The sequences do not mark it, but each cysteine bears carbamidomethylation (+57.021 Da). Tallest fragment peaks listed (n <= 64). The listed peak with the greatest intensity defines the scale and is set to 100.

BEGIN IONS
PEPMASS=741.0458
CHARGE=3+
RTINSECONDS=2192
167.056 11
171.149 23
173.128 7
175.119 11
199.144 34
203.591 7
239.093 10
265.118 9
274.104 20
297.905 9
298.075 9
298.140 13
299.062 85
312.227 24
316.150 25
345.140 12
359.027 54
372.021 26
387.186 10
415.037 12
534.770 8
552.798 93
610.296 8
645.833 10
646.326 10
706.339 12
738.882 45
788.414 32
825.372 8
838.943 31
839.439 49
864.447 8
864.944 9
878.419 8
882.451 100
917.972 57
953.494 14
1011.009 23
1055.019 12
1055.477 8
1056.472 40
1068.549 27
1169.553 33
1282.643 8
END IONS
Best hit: LSDAASTVSVADGSAGRPLSGFR
Certainty: highly likely
Theoretical neutral mass: 2220.1135 Da | Error: +0.9 ppm | Intensity explained: 52% | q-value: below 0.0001 | Protein: FtsZ-localized protein C (fzlC, A0A0H3C3S1) | Location: 392-414 | Taxon: Caulobacter vibrioides
Peak labels: y18++ (882.451), y11++ (552.798), y19++ (917.972), y17++ iso1 (839.439), y15++ (738.882), y16++ (788.414), y17++ (838.943), b3 (316.150), y21++ (1011.009), int(SDA) (274.104), y20++ (953.494), b3-H2O (298.140), int(SDAA) (345.140), y1 (175.119), y13++ (645.833), b4 (387.186), a2 (173.128)

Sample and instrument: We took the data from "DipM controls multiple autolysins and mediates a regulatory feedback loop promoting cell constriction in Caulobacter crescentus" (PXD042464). Organism(s): Caulobacter vibrioides. Sample details: strain: NA1000 derivative; material: cells; extract: anti-FLAG co-immunoprecipitation after formaldehyde crosslinking. Cleaved with trypsin. Acquired on Q Exactive Plus with HCD.